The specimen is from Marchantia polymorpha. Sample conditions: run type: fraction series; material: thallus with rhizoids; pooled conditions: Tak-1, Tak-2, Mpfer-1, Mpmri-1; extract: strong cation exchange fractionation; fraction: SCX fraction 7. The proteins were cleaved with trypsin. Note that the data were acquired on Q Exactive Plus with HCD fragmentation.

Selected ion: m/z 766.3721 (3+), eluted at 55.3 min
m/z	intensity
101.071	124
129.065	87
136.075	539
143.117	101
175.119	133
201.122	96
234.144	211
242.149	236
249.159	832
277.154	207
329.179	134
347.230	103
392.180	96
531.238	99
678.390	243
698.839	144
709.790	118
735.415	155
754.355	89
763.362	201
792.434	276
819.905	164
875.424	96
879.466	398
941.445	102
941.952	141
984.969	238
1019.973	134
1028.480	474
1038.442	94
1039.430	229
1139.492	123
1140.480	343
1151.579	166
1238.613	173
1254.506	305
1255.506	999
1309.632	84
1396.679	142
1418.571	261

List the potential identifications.
AGLSSDQLESASGSQSGGPPHLSK (prob. 99%)

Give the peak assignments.
101.071 -> a2, 129.065 -> b2, 201.122 -> internal LS, 234.144 -> y2, 242.149 -> b3, 329.179 -> b4, 347.230 -> y3, 531.238 -> b6, 678.390 -> y6, 698.839 -> y15^2, 735.415 -> y7, 754.355 -> y16-H2O^2, 763.362 -> y16^2, 792.434 -> y8, 819.905 -> y17^2, 875.424 -> y18-NH3^2, 879.466 -> y9, 941.445 -> y19^2, 941.952 -> y19^2 isotope, 984.969 -> y20^2, 1019.973 -> y21-NH3^2, 1028.480 -> y21^2, 1151.579 -> y12, 1238.613 -> y13, 1309.632 -> y14, 1396.679 -> y15

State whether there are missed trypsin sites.
It has none.

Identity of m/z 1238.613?
m/z 1238.613 is due to y13, that is, the last 13 residues (SGSQSGGPPHLSK), charge 1+.

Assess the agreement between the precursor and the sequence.
Theory gives m/z 766.3717; the error is then +0.6 ppm.